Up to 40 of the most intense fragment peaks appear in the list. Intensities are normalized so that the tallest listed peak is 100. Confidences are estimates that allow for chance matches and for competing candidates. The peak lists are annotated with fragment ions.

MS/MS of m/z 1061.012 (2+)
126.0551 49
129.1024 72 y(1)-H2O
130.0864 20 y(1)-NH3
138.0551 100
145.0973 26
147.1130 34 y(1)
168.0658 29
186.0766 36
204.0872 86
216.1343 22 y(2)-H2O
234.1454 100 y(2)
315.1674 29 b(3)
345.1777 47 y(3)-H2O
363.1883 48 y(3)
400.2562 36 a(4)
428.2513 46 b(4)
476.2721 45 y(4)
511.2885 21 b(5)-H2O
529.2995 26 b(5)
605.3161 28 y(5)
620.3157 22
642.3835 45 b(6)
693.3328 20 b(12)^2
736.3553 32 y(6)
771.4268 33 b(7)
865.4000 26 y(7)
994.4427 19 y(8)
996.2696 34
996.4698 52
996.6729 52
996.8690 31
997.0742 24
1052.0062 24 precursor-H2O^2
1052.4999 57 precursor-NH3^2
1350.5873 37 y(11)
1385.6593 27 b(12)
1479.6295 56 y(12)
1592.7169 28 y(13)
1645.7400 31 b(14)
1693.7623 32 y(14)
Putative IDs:
* KGEITIENNQEEMEIESK 0.99
Backbone bonds with an ion: 13 of 17; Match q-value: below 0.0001; Source protein: Hemolin (A0A8R2M820); Location: 904-921; Measured neutral mass: 2120.009 Da

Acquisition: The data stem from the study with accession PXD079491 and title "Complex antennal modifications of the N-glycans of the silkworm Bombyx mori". Material from Bombyx mori was analysed. Silkworm proteins, HILIC-enriched and trypsin-digested in solution (or gel bands in-gel digested), run on an Ultimate 3000 nano-HPLC with PepMap precolumn and a Q Exactive HF by LC-MS/MS. Enzyme used for proteolysis: trypsin. The instrument was Q Exactive HF, and the fragmentation method was HCD.